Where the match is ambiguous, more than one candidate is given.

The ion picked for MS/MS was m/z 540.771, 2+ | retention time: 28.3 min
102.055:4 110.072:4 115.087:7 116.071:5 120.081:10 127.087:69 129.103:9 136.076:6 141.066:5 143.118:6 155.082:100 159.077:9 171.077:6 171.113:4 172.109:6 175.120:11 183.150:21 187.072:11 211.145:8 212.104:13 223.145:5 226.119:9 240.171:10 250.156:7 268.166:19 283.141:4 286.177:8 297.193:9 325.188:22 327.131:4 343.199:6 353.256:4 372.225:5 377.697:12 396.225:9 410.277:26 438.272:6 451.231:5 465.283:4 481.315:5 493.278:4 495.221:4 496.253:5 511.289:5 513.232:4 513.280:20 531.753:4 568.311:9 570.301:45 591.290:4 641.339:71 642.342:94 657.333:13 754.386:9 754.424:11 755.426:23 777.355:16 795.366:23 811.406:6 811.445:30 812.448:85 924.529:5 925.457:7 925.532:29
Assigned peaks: y3 at 286.177; y4 at 343.199; y6 at 511.289; y7 at 568.311; b2 at 187.072; b6 at 513.232; b10 at 795.366; y2-H2O at 171.113; y3-H2O at 268.166; y4-H2O at 325.188; b4-H2O at 327.131; b6-H2O at 495.221; b10-H2O at 777.355; a2 at 159.077; Imm-E at 102.055
Suggested sequence: GETGPAGPAGPIG, 90%
Modifications: none; Chemical formula: C46H73N13O17; Theoretical neutral mass: 1079.5247 Da; Bond coverage: 5 of 12; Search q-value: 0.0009; Peptide ends: one end was not made by the enzyme

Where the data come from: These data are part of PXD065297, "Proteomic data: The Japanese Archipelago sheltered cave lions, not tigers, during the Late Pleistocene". Large felid subfossils from the Japanese Archipelago, long assumed to be tigers, were examined by ancient DNA, palaeoproteomics and radiocarbon dating to resolve their identity. Palaeoproteomics checked ancient bone peptides for lion- or tiger-diagnostic variants, using reference proteomes generated from bones of a modern museum lion and tiger; these runs are the modern reference specimens. Modern bone powder (20 mg) incubated in 50 mM ammonium bicarbonate at 65 °C, BCA-quantified, 20 µg digested overnight with trypsin, C18 StageTip cleanup; nanoLC C18 15 cm column, 77-min gradient, Orbitrap DDA. Sample conditions: organism: Panthera tigris; material: bone; setting: modern museum specimen; extract: ammonium bicarbonate extraction, trypsin digestion. Digestion of the proteins employed trypsin. MS instrument: Orbitrap Exploris 480 | fragmentation: HCD.